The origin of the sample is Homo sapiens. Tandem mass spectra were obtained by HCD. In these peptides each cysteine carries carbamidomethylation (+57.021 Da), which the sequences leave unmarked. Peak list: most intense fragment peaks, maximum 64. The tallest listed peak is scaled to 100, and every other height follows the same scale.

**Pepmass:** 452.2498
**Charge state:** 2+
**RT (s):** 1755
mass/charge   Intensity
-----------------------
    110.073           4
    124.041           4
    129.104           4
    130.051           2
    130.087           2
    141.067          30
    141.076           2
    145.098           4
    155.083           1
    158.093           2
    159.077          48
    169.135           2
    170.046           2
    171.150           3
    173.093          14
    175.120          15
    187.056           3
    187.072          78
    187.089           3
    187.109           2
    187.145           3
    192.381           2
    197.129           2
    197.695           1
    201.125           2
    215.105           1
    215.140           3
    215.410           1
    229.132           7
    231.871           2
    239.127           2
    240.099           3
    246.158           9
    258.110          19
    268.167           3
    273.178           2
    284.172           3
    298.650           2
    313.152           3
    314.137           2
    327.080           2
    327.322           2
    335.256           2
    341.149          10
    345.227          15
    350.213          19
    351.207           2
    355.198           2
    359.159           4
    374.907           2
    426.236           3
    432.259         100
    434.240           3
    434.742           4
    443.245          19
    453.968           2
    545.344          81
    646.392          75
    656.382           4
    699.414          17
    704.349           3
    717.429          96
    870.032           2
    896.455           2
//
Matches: {"GEATLSVAR": "99%"}
PTMs: none
Mass error: +3.2 ppm
Matched intensity: 85%
Cleavages seen: 7 of 8
Precursor neutral mass: 902.485 Da
Fragment assignments:
- internal AT-CO, 145.098
- internal AT-H2O, 155.083
- y1-NH3, 158.093
- a2, 159.077
- internal AT, 173.093
- y1, 175.120
- b2, 187.072
- internal SV, 187.109
- internal TL-CO, 187.145
- internal TL-H2O, 197.129
- internal LS, 201.125
- internal TL, 215.140
- y2-NH3, 229.132
- b3-H2O, 240.099
- y2, 246.158
- b3, 258.110
- y5 2+, 273.178
- b4-H2O, 341.149
- y3, 345.227
- y7-H2O 2+, 350.213
- b4, 359.159
- y4, 432.259
- prec-H2O 2+, 443.245
- y5, 545.344
- y6, 646.392
- y7-H2O, 699.414
- y7, 717.429